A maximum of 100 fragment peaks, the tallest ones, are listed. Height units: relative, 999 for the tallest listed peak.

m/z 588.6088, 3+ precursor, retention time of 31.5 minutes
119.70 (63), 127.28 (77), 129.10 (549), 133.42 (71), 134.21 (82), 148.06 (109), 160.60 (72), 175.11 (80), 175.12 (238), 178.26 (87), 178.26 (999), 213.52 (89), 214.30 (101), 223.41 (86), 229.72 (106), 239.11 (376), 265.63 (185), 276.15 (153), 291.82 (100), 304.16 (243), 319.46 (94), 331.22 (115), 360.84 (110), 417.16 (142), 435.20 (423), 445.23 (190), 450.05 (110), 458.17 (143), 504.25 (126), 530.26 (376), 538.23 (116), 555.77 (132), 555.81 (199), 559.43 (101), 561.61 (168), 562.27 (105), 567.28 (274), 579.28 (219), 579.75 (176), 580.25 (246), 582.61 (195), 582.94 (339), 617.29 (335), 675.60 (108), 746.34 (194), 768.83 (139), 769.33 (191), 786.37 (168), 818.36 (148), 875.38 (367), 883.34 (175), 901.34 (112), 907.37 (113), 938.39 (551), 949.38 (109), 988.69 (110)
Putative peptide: KVM[+15.9949]EQKEEESPEER
Match probability: 99%
Other possibilities: nothing close
Mods: oxidation on M3; Precursor error: +0.1 ppm; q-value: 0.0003
Assigned peaks: y1 (175.12), y2 (304.16), y4 (530.26), y4^2 (265.63), y5 (617.29), y6 (746.34), y7 (875.38), y12^2 (768.83), y13^2 (818.36), b4 (504.25), b7^2 (445.23), prec-64^3 (567.28), prec-18^3 (582.61), prec-17^3 (582.94), y12^2 13C (769.33)

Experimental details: Species: Saccharomyces cerevisiae. Recorded for this sample: material: recombinant full-length Sgo1 with condensin holo-complex; treatment: BS3 crosslinking; extract: gel band, GluC then trypsin digest. The sample was digested using trypsin. The experiment used Orbitrap Fusion Lumos as its mass spectrometer.